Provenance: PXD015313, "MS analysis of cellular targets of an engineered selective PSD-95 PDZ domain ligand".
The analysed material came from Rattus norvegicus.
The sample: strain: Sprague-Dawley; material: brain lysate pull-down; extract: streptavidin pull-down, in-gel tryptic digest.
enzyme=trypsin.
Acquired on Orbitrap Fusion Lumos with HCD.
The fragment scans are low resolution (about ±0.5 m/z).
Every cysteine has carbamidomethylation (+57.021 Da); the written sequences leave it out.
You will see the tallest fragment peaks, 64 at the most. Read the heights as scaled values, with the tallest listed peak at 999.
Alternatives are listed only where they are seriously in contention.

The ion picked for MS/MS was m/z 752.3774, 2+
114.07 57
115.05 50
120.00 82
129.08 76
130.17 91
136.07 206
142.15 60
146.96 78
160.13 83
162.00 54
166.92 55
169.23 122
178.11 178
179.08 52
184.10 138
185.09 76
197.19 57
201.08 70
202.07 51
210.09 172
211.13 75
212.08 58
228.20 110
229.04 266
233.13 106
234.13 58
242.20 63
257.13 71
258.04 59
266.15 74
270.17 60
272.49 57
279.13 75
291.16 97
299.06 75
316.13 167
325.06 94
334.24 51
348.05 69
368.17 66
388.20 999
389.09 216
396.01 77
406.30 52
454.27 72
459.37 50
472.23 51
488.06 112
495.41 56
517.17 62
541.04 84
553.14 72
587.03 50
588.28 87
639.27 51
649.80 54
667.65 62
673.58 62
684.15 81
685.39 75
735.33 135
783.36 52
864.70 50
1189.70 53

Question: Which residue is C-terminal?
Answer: Lysine (K).

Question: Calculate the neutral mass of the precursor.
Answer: First m/z − 1.00728, then × 2: 1502.740 Da.

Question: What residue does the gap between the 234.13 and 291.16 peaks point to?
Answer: The interval measures 57.03 and matches glycine (G), residue mass 57.02.

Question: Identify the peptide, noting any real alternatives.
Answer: GGNSPVQEFTVPGSK - 0.99

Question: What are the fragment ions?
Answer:
ion	m/z
y4	388.20
b3	229.04
y4 isotope	389.09
b4	316.13
y7	735.33
y3	291.16
y6	588.28
imm F	120.00
y1	146.96
b5-NH3	396.01
y1-H2O	129.08
b4-NH3	299.06
a3	201.08
y7^2	368.17
y2	234.13

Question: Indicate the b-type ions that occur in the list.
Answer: b3 and b4.